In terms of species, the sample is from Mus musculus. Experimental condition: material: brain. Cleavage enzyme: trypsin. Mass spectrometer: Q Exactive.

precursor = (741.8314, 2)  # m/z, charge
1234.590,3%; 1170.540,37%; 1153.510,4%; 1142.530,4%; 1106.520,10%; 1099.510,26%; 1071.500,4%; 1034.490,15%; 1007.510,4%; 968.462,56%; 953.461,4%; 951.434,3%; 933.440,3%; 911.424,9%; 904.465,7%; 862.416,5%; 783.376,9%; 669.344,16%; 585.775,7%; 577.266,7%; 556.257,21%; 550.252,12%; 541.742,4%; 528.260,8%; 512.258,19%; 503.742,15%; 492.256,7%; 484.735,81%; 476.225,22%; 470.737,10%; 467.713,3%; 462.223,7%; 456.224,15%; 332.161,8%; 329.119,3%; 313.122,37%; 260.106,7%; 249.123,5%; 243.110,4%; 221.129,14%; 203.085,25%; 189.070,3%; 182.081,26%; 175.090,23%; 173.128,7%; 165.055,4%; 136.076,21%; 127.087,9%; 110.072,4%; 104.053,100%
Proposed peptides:
* AMTH(+15.99)VINQGMAMY - possible
* AM(+15.99)THVINQGMAMY - possible
The fragments leave the site open.
Fragment annotation (top candidate): 104.053 Imm-M | 110.072 Imm-H | 136.076 Imm-Y | 175.090 a2 | 182.081 y1 | 189.070 internal GM | 203.085 b2 | 243.110 internal NQ | 260.106 internal GMA | 313.122 y2 | 456.224 b8++ | 476.225 b9-NH3++ | 484.735 b9++ | 528.260 a5 | 541.742 b10-NH3++ | 550.252 b10++ | 556.257 b5 | 577.266 b11-NH3++ | 585.775 b11++ | 669.344 b6 | 783.376 b7 | 951.434 b9-NH3 | 968.462 b9 | 1099.510 b10 | 1153.510 b11-NH3 | 1170.540 b11